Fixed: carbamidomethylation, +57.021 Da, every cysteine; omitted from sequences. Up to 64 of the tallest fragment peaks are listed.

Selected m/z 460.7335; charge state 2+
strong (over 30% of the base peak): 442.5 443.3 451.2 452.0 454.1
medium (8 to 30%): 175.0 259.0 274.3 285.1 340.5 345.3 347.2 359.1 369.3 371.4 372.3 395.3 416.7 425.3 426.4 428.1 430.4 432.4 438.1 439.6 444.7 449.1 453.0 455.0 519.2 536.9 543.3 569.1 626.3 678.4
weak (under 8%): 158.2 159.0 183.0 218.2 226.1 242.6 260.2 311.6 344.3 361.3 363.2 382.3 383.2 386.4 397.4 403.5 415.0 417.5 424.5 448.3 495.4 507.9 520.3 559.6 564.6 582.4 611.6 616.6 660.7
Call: T[Phospho]LPSPVAR
How sure: fairly confident, 95%
Elemental formula: C37H66N11O14P
Calculated mass: 919.4528 Da
Precursor mass error: -0.4 ppm
Share of listed intensity explained: 17%
Order not shown by the fragments: T1-L2, P3-S4, V6-A7
Marked peaks:
175.0,y1
345.3,y3
442.5,y4
626.3,y6
158.2,y1-NH3

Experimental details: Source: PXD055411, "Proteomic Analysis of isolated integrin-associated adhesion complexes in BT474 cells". The sample originates from Homo sapiens. Sample conditions: strain: BT474; material: isolated integrin-associated adhesion complexes. The experiment used LTQ FT as its mass spectrometer. Low-resolution MS/MS; allow 0.5 m/z on fragment masses.